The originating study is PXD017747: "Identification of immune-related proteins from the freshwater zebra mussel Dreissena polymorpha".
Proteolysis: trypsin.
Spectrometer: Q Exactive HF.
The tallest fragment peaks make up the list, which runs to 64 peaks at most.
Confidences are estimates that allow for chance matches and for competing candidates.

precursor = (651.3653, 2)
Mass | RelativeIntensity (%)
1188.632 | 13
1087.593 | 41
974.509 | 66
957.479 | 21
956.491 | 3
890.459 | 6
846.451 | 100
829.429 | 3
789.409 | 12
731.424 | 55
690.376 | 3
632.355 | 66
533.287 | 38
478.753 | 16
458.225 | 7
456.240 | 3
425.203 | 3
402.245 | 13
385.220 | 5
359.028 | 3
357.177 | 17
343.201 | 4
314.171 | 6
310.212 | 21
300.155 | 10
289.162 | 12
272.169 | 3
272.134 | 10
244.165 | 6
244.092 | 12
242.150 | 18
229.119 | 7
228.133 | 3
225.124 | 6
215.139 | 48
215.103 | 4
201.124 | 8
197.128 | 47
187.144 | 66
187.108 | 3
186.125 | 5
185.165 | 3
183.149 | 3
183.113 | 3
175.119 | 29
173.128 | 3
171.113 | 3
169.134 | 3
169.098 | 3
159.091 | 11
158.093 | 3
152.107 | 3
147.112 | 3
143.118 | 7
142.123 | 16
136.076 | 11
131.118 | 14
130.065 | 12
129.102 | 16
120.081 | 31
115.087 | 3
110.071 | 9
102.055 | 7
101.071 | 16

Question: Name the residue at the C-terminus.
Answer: Arginine [R].

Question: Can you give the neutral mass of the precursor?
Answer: Subtract 1.00728 from the m/z and multiply the result by 2: 1300.716 Da.

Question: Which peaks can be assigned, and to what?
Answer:
101.071 → immonium Q
158.093 → y1-NH3
175.119 → y1
187.108 → DV-CO internal
187.144 → a2
197.128 → b2-H2O
215.103 → DV internal
215.139 → b2
228.133 → LN internal
242.150 → LQ internal
244.092 → QD internal
272.134 → y2-NH3
289.162 → y2
310.212 → b3-H2O
314.171 → DVV internal
357.177 → LQD internal
385.220 → y3-NH3
402.245 → y3
458.225 → TLQD internal
478.753 → y8-H2O++
533.287 → y4
632.355 → y5
731.424 → y6
829.429 → y7-NH3
846.451 → y7
956.491 → y8-H2O
957.479 → y8-NH3
974.509 → y8
1087.593 → y9
1188.632 → y10

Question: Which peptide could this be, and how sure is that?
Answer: ITLQDVVMLNR
Confidence: 0.99